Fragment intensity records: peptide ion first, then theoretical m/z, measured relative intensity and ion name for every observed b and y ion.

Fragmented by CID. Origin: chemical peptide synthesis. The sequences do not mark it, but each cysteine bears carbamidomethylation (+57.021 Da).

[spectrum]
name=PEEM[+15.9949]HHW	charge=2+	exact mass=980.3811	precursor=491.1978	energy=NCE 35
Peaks
205.097;22.0 = y1
227.103;35.0 = b2
342.156;54.0 = y2
356.145;23.0 = b3
378.150;2.0 = y5^2+
389.153;100.0 = b6^2+
442.671;25.0 = y6^2+
479.215;53.0 = y3
503.181;13.0 = b4
626.250;18.0 = y4
640.240;50.0 = b5
755.293;62.0 = y5
777.298;43.0 = b6
884.336;17.0 = y6

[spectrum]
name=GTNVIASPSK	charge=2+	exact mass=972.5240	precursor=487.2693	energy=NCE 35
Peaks
159.076;1.0 = b2
234.145;2.0 = y2
273.119;8.0 = b3
331.198;29.0 = y3
372.188;54.0 = b4
408.235;11.0 = y8^2+
418.230;71.0 = y4
556.309;50.0 = b6
602.351;100.0 = y6
643.341;11.0 = b7
701.419;10.0 = y7
815.462;10.0 = y8
827.426;2.0 = b9

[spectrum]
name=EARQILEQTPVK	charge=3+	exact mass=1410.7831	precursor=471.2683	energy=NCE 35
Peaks
147.113;3.7 = y1
243.127;4.9 = b4^2+
286.674;2.4 = y5^2+
299.669;3.7 = b5^2+
343.234;11.0 = y3
351.195;8.5 = y6^2+
356.211;15.9 = b6^2+
407.737;18.3 = y7^2+
420.732;4.9 = b7^2+
444.282;13.4 = y4
464.279;2.4 = y8^2+
485.247;3.7 = b4
528.308;1.2 = y9^2+
535.285;2.4 = b9^2+
572.340;28.1 = y5
598.331;6.1 = b5
606.359;2.4 = y10^2+
633.346;4.9 = b11^2+
701.383;100.0 = y6
711.415;1.2 = b6
814.467;18.3 = y7

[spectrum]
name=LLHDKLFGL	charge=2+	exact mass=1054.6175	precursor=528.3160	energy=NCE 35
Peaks
189.123;1.0 = y2
227.175;2.0 = b2
336.192;3.0 = y3
346.703;2.0 = y6^2+
364.234;6.0 = b3
415.232;100.0 = y7^2+
434.258;6.0 = b7^2+
449.276;2.0 = y4
462.769;18.0 = b8^2+
471.774;15.0 = y8^2+
479.261;2.0 = b4
577.371;2.0 = y5
607.356;1.0 = b5
692.398;12.0 = y6
720.440;2.0 = b6
829.457;12.0 = y7
867.509;4.0 = b7
924.530;2.0 = b8

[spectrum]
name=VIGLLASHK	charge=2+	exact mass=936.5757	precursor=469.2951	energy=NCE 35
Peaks
147.113;2.0 = y1
213.160;22.0 = b2
270.181;10.0 = b3
284.172;8.0 = y2
363.219;25.0 = y7^2+
371.204;15.0 = y3
383.265;14.0 = b4
419.761;22.0 = y8^2+
442.241;39.0 = y4
496.349;12.0 = b5
555.325;26.0 = y5
567.386;6.0 = b6
668.409;6.0 = y6
725.430;100.0 = y7
791.477;7.0 = b8
838.515;3.0 = y8

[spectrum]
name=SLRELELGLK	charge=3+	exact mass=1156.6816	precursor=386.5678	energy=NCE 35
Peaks
130.602;4.0 = y2^2+
147.113;7.0 = y1
201.123;18.0 = b2
215.655;22.0 = y4^2+
243.637;6.0 = b4^2+
260.197;4.0 = y2
280.176;2.0 = y5^2+
300.179;30.0 = b5^2+
317.218;76.0 = y3
336.718;5.0 = y6^2+
357.224;8.0 = b3
364.701;63.0 = b6^2+
421.243;19.0 = b7^2+
430.302;100.0 = y4
449.753;3.0 = b8^2+
479.290;99.0 = y8^2+
486.267;9.0 = b4
506.295;3.0 = b9^2+
535.832;13.0 = y9^2+
559.345;42.0 = y5
599.351;17.0 = b5
672.429;2.0 = y6
728.394;23.0 = b6
898.499;1.0 = b8

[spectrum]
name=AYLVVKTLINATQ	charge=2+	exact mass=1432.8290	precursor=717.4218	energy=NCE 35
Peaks
235.108;3.0 = b2
248.124;12.0 = y2
319.161;6.0 = y3
348.192;7.0 = b3
388.239;1.0 = b7^2+
433.204;34.0 = y4
447.260;11.0 = b4
501.323;2.0 = b9^2+
546.329;51.0 = b5
558.345;3.0 = b10^2+
593.863;8.0 = b11^2+
600.372;3.0 = y11^2+
644.387;30.0 = b12^2+
659.372;10.0 = y6
674.424;7.0 = b6
681.903;3.0 = y12^2+
760.420;12.0 = y7
775.471;9.0 = b7
888.515;66.0 = y8
987.583;18.0 = y9
1001.639;100.0 = b9
1086.652;7.0 = y10
1115.682;14.0 = b10
1186.719;22.0 = b11
1199.736;2.0 = y11
1287.767;37.0 = b12

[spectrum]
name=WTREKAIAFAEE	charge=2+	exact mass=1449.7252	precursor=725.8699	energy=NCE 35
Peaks
277.103;8.0 = y2
288.134;2.0 = b2
348.140;16.0 = y3
386.709;2.0 = b6^2+
443.251;4.0 = b7^2+
444.235;6.0 = b3
478.769;11.0 = b8^2+
495.209;20.0 = y4
504.256;4.0 = y9^2+
552.303;29.0 = b9^2+
566.246;21.0 = y5
573.278;25.0 = b4
582.306;5.0 = y10^2+
587.822;26.0 = b10^2+
632.830;4.0 = y11^2+
652.343;59.0 = b11^2+
679.330;9.0 = y6
701.373;22.0 = b5
750.367;2.0 = y7
772.410;26.0 = b6
878.462;4.0 = y8
885.494;100.0 = b7
956.531;74.0 = b8
1007.504;4.0 = y9
1103.600;42.0 = b9
1163.605;2.0 = y10
1174.637;21.0 = b10
1303.679;2.0 = b11

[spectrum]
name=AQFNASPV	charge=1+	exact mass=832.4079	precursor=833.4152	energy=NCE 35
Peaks
347.171;1.0 = b3
373.208;5.0 = y4
461.214;4.0 = b4
487.251;3.0 = y5
532.251;20.0 = b5
619.283;100.0 = b6
634.320;10.0 = y6
716.336;3.0 = b7